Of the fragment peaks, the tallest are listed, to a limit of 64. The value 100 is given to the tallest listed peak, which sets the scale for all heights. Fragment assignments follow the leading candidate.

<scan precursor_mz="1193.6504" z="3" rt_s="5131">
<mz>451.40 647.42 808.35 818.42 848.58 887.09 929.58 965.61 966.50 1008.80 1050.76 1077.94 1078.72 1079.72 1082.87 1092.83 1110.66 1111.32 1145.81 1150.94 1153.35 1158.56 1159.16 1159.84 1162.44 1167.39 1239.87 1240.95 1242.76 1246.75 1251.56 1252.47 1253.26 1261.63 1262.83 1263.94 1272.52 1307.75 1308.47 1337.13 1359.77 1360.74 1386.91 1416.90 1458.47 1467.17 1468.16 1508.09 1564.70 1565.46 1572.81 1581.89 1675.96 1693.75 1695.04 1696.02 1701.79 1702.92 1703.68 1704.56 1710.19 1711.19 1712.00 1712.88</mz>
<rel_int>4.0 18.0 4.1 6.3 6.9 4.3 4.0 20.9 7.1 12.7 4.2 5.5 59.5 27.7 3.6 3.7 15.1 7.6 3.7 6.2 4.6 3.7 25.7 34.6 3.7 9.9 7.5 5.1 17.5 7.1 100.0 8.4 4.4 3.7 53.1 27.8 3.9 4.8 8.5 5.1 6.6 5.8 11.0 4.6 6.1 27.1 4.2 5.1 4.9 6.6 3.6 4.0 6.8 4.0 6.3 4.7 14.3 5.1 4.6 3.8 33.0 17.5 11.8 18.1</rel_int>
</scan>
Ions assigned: 1251.56 y17 2+, 1078.72 b7, 1262.83 y8, 1263.94 y8 M+1, 1079.72 b7 M+1, 1467.17 y21 2+, 1159.16 b16 2+, 965.61 b6, 647.42 b3, 1110.66 y14 2+, 1008.80 y12 2+, 1167.39 y15 2+, 966.50 b6 M+1, 1246.75 b9, 1359.77 b10, 1695.04 y9, 818.42 b5, 1360.74 b10 M+1, 1508.09 b22 2+, 1307.75 y18 2+, 1696.02 y9 M+1, 1416.90 b11, 929.58 y10 2+, 451.40 y1, 1272.52 b18 2+
Proposed sequence: (+304.21)-LNDGNFIPALGFGTYK(+304.21)PEEVNENK(+304.21) 99%
Mods: a TMTpro tag on the N-terminus, a TMTpro tag on K16 and a TMTpro tag on K24; Elemental formula: C144[13C]21H255N33[15N]6O48; Matched intensity: 60%; Bond coverage: 14 of 23; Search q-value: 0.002; Precursor neutral mass: 3577.929 Da; Order not shown by the fragments: L1-D3, G4-N5, P8-A9, G13-T14, P17-E18, E19-E22

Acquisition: Organism(s): Mus musculus. Sample details: material: liver; mixed channels: liver from 8 mouse strains (129S1/SvImJ, A/J, C57BL/6J, CAST/EiJ, NOD/ShiLtJ, NZO/HlLtJ, PWK/PhJ, WSB/EiJ). Peptides were generated by digestion with trypsin. Setup: Orbitrap Eclipse, CID. Fragment masses are of low resolution, good to about 0.5 m/z.